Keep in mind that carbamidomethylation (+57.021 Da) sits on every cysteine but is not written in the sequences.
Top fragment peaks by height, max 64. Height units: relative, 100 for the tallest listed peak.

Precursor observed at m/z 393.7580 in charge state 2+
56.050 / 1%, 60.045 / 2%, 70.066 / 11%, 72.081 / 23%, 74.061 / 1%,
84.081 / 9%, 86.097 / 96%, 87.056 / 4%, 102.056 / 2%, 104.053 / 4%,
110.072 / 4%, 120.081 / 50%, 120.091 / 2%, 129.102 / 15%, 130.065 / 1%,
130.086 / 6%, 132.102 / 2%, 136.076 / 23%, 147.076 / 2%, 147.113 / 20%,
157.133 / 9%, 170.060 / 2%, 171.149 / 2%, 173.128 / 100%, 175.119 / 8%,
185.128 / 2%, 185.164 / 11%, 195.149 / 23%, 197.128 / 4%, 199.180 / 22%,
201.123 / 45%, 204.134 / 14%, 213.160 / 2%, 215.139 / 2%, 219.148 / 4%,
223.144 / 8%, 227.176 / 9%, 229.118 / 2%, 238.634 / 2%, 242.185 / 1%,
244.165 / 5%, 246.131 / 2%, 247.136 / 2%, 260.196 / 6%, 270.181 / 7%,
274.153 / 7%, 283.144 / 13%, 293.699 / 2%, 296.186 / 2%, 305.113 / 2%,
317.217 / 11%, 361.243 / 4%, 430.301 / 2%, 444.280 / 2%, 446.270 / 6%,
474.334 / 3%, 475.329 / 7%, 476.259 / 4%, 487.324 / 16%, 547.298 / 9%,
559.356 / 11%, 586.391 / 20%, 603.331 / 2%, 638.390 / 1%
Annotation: 60.05: a1, 72.08: immonium V, 84.08: immonium K-NH3, 86.10: immonium L/I, 129.10: y1-H2O, 130.09: y1-NH3, 147.11: y1, 173.13: a2, 185.16: internal LV-CO, 199.18: internal IL-CO, 201.12: b2, 204.13: y2, 213.16: internal LV, 227.18: internal IL, 244.17: y5++, 270.18: internal LVG, 293.70: y6++, 317.22: y3, 430.30: y4, 487.32: y5, 586.39: y6
Putative peptide: SLVGILGK (0.50); alternatively SIVGLIGK (0.50)
These differ only by I and L, which have the same mass.
Precursor neutral mass: 785.501 Da

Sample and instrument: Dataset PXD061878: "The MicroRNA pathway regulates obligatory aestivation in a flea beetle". The sample material stems from Psylliodes chrysocephalus. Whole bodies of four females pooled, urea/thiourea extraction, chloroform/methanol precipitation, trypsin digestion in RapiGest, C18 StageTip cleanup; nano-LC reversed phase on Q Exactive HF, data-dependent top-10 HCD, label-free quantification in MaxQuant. Experimental condition: material: whole body, adult females (pool of 4). Proteolytic enzyme: trypsin. Fragmented by HCD.